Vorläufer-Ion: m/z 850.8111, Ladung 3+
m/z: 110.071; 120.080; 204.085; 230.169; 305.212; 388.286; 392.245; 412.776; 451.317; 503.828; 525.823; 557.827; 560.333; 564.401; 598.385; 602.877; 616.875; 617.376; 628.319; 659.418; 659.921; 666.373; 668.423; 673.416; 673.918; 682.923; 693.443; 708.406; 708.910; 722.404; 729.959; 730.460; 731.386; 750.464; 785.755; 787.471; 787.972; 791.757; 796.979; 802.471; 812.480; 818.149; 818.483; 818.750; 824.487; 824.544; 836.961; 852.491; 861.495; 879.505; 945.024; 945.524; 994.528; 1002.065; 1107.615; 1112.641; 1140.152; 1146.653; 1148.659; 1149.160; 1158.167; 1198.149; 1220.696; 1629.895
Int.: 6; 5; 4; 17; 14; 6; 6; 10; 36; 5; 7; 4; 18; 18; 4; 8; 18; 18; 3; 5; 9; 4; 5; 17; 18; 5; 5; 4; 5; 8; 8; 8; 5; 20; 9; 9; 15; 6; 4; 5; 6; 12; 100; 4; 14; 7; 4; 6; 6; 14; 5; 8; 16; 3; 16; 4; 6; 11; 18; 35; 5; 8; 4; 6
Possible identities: {"[TMTpro]-SK[TMTpro]PES[Phospho]LILDEGELK[TMTpro]": "very strong, 99%"}
Theoretical neutral mass: 2549.4175 Da
Share of listed intensity explained: 49%
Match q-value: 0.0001
Precursor neutral mass: 2549.411 Da
Residues whose order the peaks leave open: P3-E4, S5-L6
Interpreted peaks: y1 (451.317) | y2 (564.401) | y3 (693.443) | y4 (750.464) | y5 (879.505) | y6 (994.528) | y7 (1107.615) | y8 (1220.696) | b1 (392.245) | b2 (824.544) | b2^2 (412.776) | b4^2 (525.823) | b7^2 (722.404) | y5-H2O (861.495) | b5-H3PO4^2 (560.333) | b6-H3PO4^2 (616.875) | b7-H3PO4^2 (673.416) | b8-H3PO4^2 (729.959) | b9-H3PO4^2 (787.471) | b12-H3PO4^2 (945.024) | precursor-H3PO4^3 (818.149) | tag ion (305.212) | b6-H3PO4^2+i (617.376) | b7-H3PO4^2+i (673.918) | b8-H3PO4^2+i (730.460) | b9-H3PO4^2+i (787.972) | b12-H3PO4^2+i (945.524)

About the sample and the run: The peptides come from proteins digested with trypsin. Fragmentation = HCD.